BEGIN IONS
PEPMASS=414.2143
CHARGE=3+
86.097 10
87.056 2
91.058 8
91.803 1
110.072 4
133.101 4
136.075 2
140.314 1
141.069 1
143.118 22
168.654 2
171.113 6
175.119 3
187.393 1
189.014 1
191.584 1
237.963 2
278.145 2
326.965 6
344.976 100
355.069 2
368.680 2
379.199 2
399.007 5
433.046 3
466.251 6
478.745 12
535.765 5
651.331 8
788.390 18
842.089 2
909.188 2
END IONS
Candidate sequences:
1) GLNPAHGQPGHR - 90%
2) GINPAHGQPGHR - 5%
Calculated mass: 1239.6221 Da
Explained intensity: 39%
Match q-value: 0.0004
Measured neutral mass: 1239.621 Da
Order taken from the database: G1-L2, P4-A5, G7-Q8, P9-H11
Annotated peaks (first sequence):
  175.119 y1 +R
  466.251 y4 +PGH
  651.331 y6 +GQ
  788.390 y7 +H
  478.745 y9++ +PA
  535.765 y10++ +N
  171.113 b2 +GL
  143.118 a2
  86.097 Imm-L/I
  87.056 Imm-N
  110.072 Imm-H

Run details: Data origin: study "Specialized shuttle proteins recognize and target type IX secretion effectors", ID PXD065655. Taxon: Flavobacterium johnsoniae. Enzyme: trypsin. Note that the instrument was Q Exactive Plus. The peak lists were processed by MaxQuant, which moves fragments of known charge to their 1+ m/z.